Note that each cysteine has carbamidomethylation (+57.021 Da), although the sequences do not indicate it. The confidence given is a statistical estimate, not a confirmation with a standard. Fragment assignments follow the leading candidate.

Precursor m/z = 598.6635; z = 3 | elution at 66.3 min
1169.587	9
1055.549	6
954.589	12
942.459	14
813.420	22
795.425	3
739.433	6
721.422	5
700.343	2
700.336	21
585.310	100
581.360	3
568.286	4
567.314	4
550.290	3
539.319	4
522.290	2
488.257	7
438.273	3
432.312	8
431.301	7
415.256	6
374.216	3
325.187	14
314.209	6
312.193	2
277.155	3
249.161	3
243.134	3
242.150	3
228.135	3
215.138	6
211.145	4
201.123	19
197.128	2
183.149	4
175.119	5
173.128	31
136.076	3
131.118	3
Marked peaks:
  175.12 y1 +R
  374.22 y3 +AQ
  488.26 y4 +N
  585.31 y5 +P
  700.34 y6 +D
  813.42 y7 +I
  942.46 y8 +E
  1055.55 y9 +L
  1169.59 y10 +N
  201.12 b2 +SL
  314.21 b3 +L
  415.26 b4 +T
  739.43 b7 +PLN
  568.29 y5-NH3
  721.42 b7-H2O
  173.13 a2
  183.15 int(PL-CO)
  197.13 int(LT-H2O)
  211.15 int(PL)
  215.14 int(LT)
  228.14 int(LN)
  243.13 int(LE)
  312.19 int(LTP)
  325.19 int(PLN)
  438.27 int(PLNL)
  567.31 int(PLNLE)
Candidates:
- SLLTPLNLEIDPNAQR - confident, 99%
Modifications: none | Molecular formula: C78H132N22O26 | Theoretical neutral mass: 1792.9683 Da | Organism: Homo sapiens | Order taken from the database: S1-L2, P5-L6, A14-Q15

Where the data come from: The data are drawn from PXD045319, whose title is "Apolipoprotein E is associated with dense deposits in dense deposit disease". Source organism: Homo sapiens. Recorded for this sample: material: laser-microdissected glomeruli (FFPE kidney biopsy). The proteins underwent trypsin digestion.